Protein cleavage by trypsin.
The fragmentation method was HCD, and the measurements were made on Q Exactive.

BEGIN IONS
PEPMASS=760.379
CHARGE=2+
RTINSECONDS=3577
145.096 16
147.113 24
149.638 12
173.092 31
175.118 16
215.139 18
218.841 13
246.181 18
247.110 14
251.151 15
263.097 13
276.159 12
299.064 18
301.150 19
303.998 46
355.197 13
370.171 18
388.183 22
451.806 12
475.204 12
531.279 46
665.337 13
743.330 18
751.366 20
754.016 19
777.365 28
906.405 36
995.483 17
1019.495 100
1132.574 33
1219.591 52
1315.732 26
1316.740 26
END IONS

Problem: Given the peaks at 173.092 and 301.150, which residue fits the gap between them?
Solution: The observed gap, 128.058, agrees with the residue mass of glutamine (Q), 128.059.

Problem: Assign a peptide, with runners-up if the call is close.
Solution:
  TAQSILESEAEDVK, almost certain

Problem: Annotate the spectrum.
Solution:
ion	m/z
a2	145.096
y1	147.113
b2	173.092
y2	246.181
b3	301.150
b4-H2O	370.171
b4	388.183
y12-H2O++	665.337
precursor-H2O++	751.366
y7	777.365
y8	906.405
y9	1019.495
y10	1132.574

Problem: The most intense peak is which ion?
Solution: The ion observed at m/z 1019.495 is y9. It represents the last 9 residues (LESEAEDVK), charge 1+.